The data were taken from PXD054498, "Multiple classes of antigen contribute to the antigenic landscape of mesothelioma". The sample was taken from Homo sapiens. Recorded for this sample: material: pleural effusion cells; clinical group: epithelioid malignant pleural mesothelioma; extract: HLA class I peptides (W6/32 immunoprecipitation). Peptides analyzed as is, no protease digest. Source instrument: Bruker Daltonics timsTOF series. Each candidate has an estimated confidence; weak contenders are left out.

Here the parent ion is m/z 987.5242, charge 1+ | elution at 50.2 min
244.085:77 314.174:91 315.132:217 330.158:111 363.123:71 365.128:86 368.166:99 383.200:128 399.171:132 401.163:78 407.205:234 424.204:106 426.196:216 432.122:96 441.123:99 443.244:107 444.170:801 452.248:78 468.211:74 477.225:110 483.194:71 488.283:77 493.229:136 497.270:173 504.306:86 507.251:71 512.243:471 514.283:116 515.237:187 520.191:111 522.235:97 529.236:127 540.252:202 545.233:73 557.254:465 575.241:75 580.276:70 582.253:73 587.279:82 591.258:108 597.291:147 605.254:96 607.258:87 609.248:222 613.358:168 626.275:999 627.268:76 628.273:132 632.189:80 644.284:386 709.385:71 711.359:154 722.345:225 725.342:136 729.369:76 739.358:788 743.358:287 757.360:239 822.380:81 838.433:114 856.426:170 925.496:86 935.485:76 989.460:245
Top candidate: NEAELSLVL, confident
Mods: none | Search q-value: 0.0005 | Order not shown by the fragments: N1-E2
Interpreted peaks: b2 (244.085) | int(AEL) (314.174) | b3 (315.132) | int(ELS) (330.158) | int(ELSL) (443.244) | b4 (444.170) | b5 (557.254) | b6-H2O (626.275) | b6-NH3 (627.268) | b6 (644.284) | a7 (729.369) | b7-H2O (739.358) | b7 (757.360) | b8-H2O (838.433) | b8 (856.426)